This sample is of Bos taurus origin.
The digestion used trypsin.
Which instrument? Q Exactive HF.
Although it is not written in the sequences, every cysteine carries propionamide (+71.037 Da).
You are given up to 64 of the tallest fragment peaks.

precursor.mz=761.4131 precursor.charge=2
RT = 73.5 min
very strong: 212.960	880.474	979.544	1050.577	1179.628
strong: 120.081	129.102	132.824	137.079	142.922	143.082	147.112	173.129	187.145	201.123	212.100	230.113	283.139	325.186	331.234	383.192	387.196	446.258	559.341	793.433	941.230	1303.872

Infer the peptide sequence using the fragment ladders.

With a charge of 2+, the precursor at m/z 761.4131 amounts to 1520.812 Da as a neutral molecule.

Reading from the C-terminal end, the y series starts at water plus a proton (19.018):
y1 147.112: +128.094 = K
y3 331.234: +184.122 = a gap that could be A + L/I
y4 446.258: +115.024 = D
y5 559.341: +113.083 = L/I
y7 793.433: +234.092 = a gap that could be A + Y, or F + S, or H + P
y8 880.474: +87.041 = S
y9 979.544: +99.070 = V
y10 1050.577: +71.033 = A
y11 1179.628: +129.051 = E
What remains between the final y ion and the whole peptide (MH+)? 342.19 = a gap that could be R + W

From a start of one proton (1.007), the b ions read from the N-terminal end:
b2 143.082: +142.075 = possibly A + A
b3 230.113: +87.031 = S

The complement of y 1179.628 lies 113.09 from b 230.113: L/I

Sequence with mass gaps: <142.075>SLEAVS<234.092>LD<184.122>K. Read L as L or I.

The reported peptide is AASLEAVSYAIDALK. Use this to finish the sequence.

142.075: AA, 142.074 by calculation
234.092: YA, 234.100 by calculation
184.122: AL, 184.121 by calculation
The whole peptide comes to 1520.809 Da, against 1520.812 measured.

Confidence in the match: very high, 99%
Peak labels: 129.102 is y1-18; 143.082 is b2; 147.112 is y1; 173.129 is int. SL-28; 201.123 is int. SL; 212.100 is b3-18; 230.113 is b3; 325.186 is b4-18; 331.234 is y3; 446.258 is y4; 559.341 is y5; 793.433 is y7; 880.474 is y8; 979.544 is y9; 1050.577 is y10; 1179.628 is y11